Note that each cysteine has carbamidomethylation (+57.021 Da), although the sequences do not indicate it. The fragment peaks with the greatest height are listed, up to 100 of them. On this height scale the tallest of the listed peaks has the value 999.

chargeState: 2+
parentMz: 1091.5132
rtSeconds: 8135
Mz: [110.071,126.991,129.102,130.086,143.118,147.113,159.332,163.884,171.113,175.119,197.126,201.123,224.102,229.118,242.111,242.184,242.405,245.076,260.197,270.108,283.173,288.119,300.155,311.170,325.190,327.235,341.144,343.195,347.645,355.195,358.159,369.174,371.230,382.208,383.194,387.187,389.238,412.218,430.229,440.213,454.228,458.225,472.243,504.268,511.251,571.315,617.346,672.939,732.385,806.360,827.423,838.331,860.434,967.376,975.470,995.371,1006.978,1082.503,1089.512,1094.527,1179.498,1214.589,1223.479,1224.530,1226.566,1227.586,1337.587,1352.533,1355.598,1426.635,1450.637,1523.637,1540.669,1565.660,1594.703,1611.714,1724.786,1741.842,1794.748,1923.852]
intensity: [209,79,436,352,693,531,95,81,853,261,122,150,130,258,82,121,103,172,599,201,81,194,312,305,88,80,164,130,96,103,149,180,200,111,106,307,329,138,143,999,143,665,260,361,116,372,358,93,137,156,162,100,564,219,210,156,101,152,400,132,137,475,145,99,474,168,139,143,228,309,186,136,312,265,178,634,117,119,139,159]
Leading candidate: AVESAIANAEHNDGADIDELK
Conf.: 99%
PTMs: none
Chemical formula: C90H144N26O37
Mass error: -3.1 ppm
Protein's organism: Bordetella bronchiseptica
Order taken from the database: A1-V2, G14-A15
Labelled peaks: y1 147.113, y2 260.197, y3 389.238, y4 504.268, y5 617.346, y6 732.385, y8 860.434, y9 975.470, y10 1089.512, y11 1226.566, y12 1355.598, y13 1426.635, y14 1540.669, y15 1611.714, y15^2 806.360, y16 1724.786, b2 171.113, b3 300.155, b4 387.187, b5 458.225, b6 571.315, b9 827.423, b15 1450.637, b16 1565.660, y1-H2O 129.102, y1-NH3 130.086, y2-H2O 242.184, y3-H2O 371.230, y12-H2O 1337.587, y14-NH3 1523.637, y15-NH3 1594.703, b4-H2O 369.174, b5-H2O 440.213, a2 143.118, a5 430.229, parent-H2O^2 1082.503, int VE-CO 201.123, int VE 229.118, int DE 245.076, int ESA-H2O 270.108, int ESA 288.119, int SAIA 343.195, int IDE 358.159, immonium H 110.071

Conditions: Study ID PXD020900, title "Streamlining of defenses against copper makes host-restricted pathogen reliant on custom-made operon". Sample organism: Bordetella bronchiseptica. The sample: material: cells; medium: Stainer-Scholte medium. Digest: trypsin. The mass spectrometer was Q Exactive.